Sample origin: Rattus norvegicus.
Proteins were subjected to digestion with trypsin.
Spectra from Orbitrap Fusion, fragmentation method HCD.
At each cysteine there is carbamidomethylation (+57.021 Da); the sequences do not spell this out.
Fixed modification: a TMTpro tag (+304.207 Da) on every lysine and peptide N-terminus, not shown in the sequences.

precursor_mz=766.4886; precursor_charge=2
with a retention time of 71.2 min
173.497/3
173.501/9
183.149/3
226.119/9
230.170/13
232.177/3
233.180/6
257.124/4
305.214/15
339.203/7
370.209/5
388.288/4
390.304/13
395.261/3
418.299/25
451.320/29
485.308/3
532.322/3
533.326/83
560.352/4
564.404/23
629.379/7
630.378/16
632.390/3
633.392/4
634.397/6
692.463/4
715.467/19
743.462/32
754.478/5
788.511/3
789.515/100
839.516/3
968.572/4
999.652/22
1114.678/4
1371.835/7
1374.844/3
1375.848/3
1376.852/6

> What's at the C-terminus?
Lysine [K].

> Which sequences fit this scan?
LDPIPQLK
Estimated probability: 99%

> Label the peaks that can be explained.
226.119 internal PQ
305.214 intact tag
339.203 internal IPQ
390.304 a1+
395.261 y4++
418.299 b1+
451.320 y1+
533.326 b2+
564.404 y2+
630.378 b3+
692.463 y3+
715.467 a4+
743.462 b4+
789.515 y4+
968.572 b6+
999.652 y6+
1114.678 y7+

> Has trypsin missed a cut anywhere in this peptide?
No missed cleavages.

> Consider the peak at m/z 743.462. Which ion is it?
The ion b4+ accounts for m/z 743.462: the first 4 residues (LDPI), charge 1+.